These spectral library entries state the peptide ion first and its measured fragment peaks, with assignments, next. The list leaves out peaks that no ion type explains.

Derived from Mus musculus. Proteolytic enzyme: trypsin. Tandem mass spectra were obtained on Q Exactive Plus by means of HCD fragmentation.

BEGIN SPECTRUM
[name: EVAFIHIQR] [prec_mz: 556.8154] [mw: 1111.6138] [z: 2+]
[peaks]
84.045	0.18 = imm. E-H2O
86.097	1.00 = imm. L/I
101.071	0.13 = imm. Q
102.055	0.21 = a(1)
110.071	0.32 = imm. H
112.087	0.04 = imm. R-NH3
120.081	0.45 = imm. F
143.118	0.08 = internal-VA-CO
158.092	0.04 = y(1)-NH3
171.112	0.04 = internal-VA
175.119	0.27 = y(1)
191.118	0.06 = internal-AF-CO
201.123	0.39 = a(2)
211.107	0.05 = b(2)-H2O
219.113	0.05 = internal-AF
223.156	0.03 = internal-IH-CO
229.117	0.12 = b(2)
233.164	0.07 = internal-FI-CO
242.149	0.03 = internal-IQ
251.150	0.05 = internal-IH
261.158	0.05 = internal-FI
277.163	0.11 = y(4) 2+
282.145	0.05 = b(3)-H2O
300.156	0.08 = b(3)
303.177	0.07 = y(2)
333.706	0.04 = y(5) 2+
407.239	0.04 = y(6) 2+
416.261	0.11 = y(3)
442.761	0.07 = y(7) 2+
536.296	0.04 = y(4)-NH3
547.809	0.04 = precursor-H2O 2+
553.320	0.32 = y(4)
666.405	0.17 = y(5)
813.471	0.12 = y(6)
884.509	0.23 = y(7)
END SPECTRUM
Match confidence: near certain

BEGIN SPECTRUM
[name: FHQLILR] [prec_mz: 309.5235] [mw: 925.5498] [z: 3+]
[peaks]
84.045	0.02 = imm. Q-NH3
86.097	1.00 = imm. L/I
101.071	0.02 = imm. Q
110.071	0.06 = imm. H
112.087	0.02 = imm. R-NH3
120.081	0.21 = imm. F
158.092	0.03 = y(1)-NH3
175.118	0.21 = y(1)
257.139	0.01 = a(2)
266.124	0.02 = internal-HQ
267.124	0.02 = b(2)-H2O
271.176	0.05 = y(2)-NH3
285.134	0.24 = b(2)
288.202	0.44 = y(2)
395.182	0.02 = b(3)-H2O
396.166	0.03 = b(3)-NH3
401.286	0.10 = y(3)
413.192	0.25 = b(3)
509.251	0.02 = b(4)-NH3
526.276	0.04 = b(4)
END SPECTRUM
Match confidence: near certain

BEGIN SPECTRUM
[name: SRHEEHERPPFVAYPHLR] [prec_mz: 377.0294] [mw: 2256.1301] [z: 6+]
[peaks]
158.092	0.02 = y(1)-NH3
171.112	0.03 = internal-VA
175.119	0.27 = y(1)
191.103	0.05 = b(3) 2+
213.135	0.16 = y(3) 2+
223.155	0.03 = internal-HL-CO
227.114	0.09 = b(2)-NH3
244.143	0.02 = b(2)
251.150	0.05 = internal-HL
254.161	0.02 = internal-RP
255.625	0.03 = b(4) 2+
259.452	0.05 = b(6) 3+
261.661	0.53 = y(4) 2+
267.109	0.03 = internal-HE
271.177	0.02 = y(2)-NH3
286.150	0.02 = internal-ER
288.202	0.23 = y(2)
320.146	0.06 = b(5) 2+
343.194	0.09 = y(5) 2+
354.500	0.30 = b(8) 3+
378.711	0.02 = y(6) 2+
381.203	0.11 = b(3)
383.205	0.03 = internal-ERP
386.851	0.89 = b(9) 3+
388.676	0.11 = b(6) 2+
408.237	0.02 = y(3)-NH3
419.201	0.10 = b(10) 3+
425.262	0.34 = y(3)
453.199	0.02 = b(7) 2+
468.226	0.08 = b(11) 3+
482.245	0.02 = a(4)
505.290	0.07 = y(4)-NH3
510.242	0.13 = b(4)
522.314	1.00 = y(4)
522.737	0.08 = b(8)-NH3 2+
531.245	0.16 = b(8) 2+
579.773	0.05 = b(9) 2+
639.283	0.15 = b(5)
685.374	0.12 = y(5)
701.836	0.08 = b(11) 2+
756.412	0.13 = y(6)
END SPECTRUM
Match confidence: near certain

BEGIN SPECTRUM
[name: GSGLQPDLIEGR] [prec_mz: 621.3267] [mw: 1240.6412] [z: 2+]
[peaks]
86.097	1.00 = imm. L/I
101.071	0.10 = imm. Q
175.119	0.20 = y(1)
184.071	0.05 = b(3)-H2O
202.082	0.04 = b(3)
232.140	0.08 = y(2)
287.171	0.12 = a(4)
315.165	0.06 = b(4)
455.246	0.06 = y(8)-H2O 2+
474.263	0.05 = y(4)
587.348	0.11 = y(5)
702.378	0.26 = y(6)
799.429	0.55 = y(7)
910.457	0.06 = y(8)-NH3
927.489	0.07 = y(8)
END SPECTRUM
Match confidence: near certain